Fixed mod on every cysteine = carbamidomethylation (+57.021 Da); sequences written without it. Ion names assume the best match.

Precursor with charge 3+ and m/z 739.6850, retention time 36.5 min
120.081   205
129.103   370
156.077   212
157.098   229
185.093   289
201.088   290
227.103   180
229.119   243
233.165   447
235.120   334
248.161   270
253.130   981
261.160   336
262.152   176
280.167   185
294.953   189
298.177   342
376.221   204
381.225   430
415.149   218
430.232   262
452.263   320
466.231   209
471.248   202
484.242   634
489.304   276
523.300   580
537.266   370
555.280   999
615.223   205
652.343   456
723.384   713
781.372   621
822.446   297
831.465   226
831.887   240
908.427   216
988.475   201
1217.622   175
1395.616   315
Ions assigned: 156.077 is y(1), 157.098 is a(2), 185.093 is b(2), 201.088 is int EA, 227.103 is int PE, 229.119 is int EV, 235.120 is y(2)-18, 253.130 is y(2), 262.152 is y(5)^2, 280.167 is b(3)-18, 298.177 is b(3), 381.225 is y(3), 415.149 is int PDSD, 452.263 is y(4), 466.231 is b(5)-18, 484.242 is b(5), 523.300 is y(5), 537.266 is b(6)-18, 555.280 is b(6), 615.223 is int PDSDAE, 723.384 is y(7), 781.372 is b(8), 822.446 is y(8), 831.887 is y(16)^2
Suggested sequence: SPLGEAPEPDSDAEVAEAAKPH
Posterior probability: 99%
Modifications: none
Chemical formula: C94H145N25O37
Calculated monoisotopic mass: 2216.0233 Da
Precursor mass error: +4.4 ppm
Matched intensity: 68%
From protein: Protein FAM234B (FAM234B, A2RU67)
Protein positions: 52-73
Species: Homo sapiens
Residues the ladder does not order: S1-P2, G4-E5, P7-E8, P9-E14, A16-E17

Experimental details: Species sampled: Homo sapiens. Fragmentation | HCD.